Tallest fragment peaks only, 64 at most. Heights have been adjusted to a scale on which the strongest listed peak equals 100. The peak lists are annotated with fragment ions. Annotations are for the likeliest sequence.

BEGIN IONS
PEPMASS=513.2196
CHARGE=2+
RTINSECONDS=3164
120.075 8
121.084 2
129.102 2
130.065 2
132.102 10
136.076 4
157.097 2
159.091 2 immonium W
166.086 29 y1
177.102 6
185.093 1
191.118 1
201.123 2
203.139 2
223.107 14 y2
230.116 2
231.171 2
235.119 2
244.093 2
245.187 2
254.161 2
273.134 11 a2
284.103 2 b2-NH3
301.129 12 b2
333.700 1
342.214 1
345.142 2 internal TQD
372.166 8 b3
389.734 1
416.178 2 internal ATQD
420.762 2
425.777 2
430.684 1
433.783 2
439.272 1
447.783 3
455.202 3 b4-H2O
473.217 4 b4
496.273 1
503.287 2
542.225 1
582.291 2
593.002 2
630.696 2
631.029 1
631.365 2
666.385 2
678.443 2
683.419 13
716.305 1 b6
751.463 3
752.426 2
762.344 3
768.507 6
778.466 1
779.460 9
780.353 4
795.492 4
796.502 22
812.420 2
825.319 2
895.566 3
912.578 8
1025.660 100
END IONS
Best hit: NWATQDSGF (very high)
Formula: C45H60N12O16
Theoretical neutral mass: 1024.4250 Da
Precursor error: -0.4 ppm
Intensity explained: 25%
Cleavages seen: 6 of 8
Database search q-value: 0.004
From protein: Eukaryotic translation initiation factor 3 subunit E (EIF3E, P60228)
Position in protein: 436-444
Protein's organism: Homo sapiens
Measured neutral mass: 1024.425 Da
Stretches of unproven order: N1-W2, Q5-D6

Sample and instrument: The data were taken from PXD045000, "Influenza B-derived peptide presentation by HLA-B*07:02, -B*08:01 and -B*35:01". The sample comes from Homo sapiens. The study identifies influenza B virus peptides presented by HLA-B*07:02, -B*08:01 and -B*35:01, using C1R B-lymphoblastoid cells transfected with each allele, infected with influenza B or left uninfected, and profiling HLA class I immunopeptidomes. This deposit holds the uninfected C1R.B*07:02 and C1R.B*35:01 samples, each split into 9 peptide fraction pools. Conditions of this sample: strain: C1R.B*07:02; material: B-lymphoblastoid cells; genotype: transfected with HLA-B*07:02; treatment: uninfected; extract: HLA class I peptides immunopurified with W6/32 antibody; fraction: pool 7. These peptides were analyzed without prior protease digestion. Acquired on Q Exactive.